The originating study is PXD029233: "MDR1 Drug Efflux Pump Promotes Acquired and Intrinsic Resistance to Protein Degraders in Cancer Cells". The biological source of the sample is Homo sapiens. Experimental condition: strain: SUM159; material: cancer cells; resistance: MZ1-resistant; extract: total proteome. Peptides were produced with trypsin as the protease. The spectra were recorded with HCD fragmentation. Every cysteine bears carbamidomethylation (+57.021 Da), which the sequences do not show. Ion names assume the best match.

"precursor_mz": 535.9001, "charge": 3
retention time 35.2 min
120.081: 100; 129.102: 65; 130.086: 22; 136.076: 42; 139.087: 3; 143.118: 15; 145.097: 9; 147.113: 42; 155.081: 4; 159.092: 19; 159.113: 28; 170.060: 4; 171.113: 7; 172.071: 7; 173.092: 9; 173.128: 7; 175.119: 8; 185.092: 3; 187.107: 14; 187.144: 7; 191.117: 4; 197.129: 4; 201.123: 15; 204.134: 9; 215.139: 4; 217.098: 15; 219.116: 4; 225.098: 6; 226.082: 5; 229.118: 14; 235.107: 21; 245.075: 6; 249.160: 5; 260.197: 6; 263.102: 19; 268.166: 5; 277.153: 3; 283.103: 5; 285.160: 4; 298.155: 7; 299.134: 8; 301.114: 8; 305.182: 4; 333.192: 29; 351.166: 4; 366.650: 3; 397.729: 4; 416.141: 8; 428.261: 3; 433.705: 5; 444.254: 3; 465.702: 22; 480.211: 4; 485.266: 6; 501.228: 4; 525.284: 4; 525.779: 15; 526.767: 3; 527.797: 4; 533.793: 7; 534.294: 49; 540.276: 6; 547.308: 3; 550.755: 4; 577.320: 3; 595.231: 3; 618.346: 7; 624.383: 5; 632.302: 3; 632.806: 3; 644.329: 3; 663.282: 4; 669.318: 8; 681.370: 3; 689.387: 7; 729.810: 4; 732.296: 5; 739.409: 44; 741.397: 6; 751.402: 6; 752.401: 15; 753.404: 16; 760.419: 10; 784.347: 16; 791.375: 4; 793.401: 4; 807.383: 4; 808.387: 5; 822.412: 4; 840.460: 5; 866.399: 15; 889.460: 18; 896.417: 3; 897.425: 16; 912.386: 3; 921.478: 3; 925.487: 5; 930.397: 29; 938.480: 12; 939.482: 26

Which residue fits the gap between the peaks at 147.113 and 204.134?
Gap: 57.021 | Match: glycine (G) | Residue mass: 57.021

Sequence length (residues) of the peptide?
Residues: 14.

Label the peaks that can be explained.
120.081 F immonium
129.102 y1-H2O
130.086 y1-NH3
147.113 y1
187.107 y2-NH3
204.134 y2
235.107 a2
263.102 b2
268.166 int(GLP)
283.103 int(ENG-H2O)
301.114 int(ENG)
366.650 y6++
416.141 int(DENG)
433.705 y8-CH4SO++
465.702 y8++
480.211 y4
550.755 y10++
729.810 y13++
732.296 y6
866.399 y8-CH4SO
912.386 y8-H2O
930.397 y8

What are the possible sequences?
FDENGLPTHDM[+15.9949]EGK (confident, 99%)
Likely interfering peptide: RVATPVDWK, charge 2, m/z 536.30; its peaks: y2 333.192, b4 428.261, b6 624.383, b7 739.409, b8 925.487